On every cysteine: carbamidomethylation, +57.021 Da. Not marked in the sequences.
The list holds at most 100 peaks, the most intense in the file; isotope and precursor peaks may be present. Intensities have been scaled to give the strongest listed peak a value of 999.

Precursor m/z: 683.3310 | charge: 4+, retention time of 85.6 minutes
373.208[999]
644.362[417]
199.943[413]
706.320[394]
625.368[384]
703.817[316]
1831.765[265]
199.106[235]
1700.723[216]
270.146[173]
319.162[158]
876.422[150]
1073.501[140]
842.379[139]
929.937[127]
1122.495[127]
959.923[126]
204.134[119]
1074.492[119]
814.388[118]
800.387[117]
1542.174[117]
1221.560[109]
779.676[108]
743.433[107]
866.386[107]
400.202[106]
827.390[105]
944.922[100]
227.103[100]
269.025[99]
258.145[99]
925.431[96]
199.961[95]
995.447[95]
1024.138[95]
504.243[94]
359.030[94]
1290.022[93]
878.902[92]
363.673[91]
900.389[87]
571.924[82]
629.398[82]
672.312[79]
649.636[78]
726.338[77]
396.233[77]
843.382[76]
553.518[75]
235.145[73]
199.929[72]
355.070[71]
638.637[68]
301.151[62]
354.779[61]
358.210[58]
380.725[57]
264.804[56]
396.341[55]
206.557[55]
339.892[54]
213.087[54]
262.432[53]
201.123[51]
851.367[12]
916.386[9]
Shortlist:
  SALQNASSIASLMLTTECAVASIPEK with a potassium ion in place of a proton (+37.956 Da); the site is not settled (tentative, 40%)
Measured neutral mass: 2729.295 Da
Annotated peaks: [(258.15, "y2-H2O+"), (373.21, "y3+"), (644.36, "y6+"), (672.31, "y12++"), (743.43, "y7+"), (842.38, "y15-NH3++"), (929.94, "y17++"), (1073.50, "y20++"), (1221.56, "y23-NH3++")]

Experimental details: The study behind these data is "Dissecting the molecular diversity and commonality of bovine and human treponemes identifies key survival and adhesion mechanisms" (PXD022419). The digest was prepared with trypsin. What were the spectra measured on? Q Exactive.